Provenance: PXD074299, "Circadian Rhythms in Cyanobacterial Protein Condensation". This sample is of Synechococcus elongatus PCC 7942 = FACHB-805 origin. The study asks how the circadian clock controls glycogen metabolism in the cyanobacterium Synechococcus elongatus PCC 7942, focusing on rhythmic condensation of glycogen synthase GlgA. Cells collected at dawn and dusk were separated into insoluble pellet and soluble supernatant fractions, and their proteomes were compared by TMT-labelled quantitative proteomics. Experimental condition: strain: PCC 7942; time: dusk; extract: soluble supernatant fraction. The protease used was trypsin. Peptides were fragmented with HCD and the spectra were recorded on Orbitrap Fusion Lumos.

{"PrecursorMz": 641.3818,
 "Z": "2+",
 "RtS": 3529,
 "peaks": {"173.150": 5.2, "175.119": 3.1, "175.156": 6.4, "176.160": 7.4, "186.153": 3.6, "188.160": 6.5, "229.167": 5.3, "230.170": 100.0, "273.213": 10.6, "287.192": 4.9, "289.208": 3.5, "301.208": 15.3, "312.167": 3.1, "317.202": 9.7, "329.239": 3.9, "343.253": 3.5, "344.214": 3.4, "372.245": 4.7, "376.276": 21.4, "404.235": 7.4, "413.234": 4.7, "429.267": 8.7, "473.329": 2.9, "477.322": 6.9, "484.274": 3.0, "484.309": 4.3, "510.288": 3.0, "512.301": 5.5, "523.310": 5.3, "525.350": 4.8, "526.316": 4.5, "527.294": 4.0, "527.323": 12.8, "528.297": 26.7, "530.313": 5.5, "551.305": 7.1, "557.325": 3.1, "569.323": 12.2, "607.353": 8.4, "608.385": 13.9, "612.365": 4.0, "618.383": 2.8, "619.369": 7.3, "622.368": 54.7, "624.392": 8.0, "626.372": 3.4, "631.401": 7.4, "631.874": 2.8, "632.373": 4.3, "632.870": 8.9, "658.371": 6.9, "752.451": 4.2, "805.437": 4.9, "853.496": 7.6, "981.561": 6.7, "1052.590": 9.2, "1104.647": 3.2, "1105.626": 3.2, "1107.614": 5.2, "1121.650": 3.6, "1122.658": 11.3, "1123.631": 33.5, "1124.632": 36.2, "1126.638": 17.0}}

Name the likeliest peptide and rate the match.
(+229.16)-AQTQFTK(+229.16) [firm, 99%]

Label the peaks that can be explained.
230.170,whole tag
376.276,y1
301.208,b1
273.213,a1
632.870,precursor-NH3++
429.267,b2
624.392,y3
853.496,y5
658.371,b4
477.322,y2
981.561,y6
530.313,b3
512.301,b3-H2O
805.437,b5
632.373,precursor-H2O++
752.451,y4

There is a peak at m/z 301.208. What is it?
The ion b1 accounts for m/z 301.208: the first residue (A), charge 1+.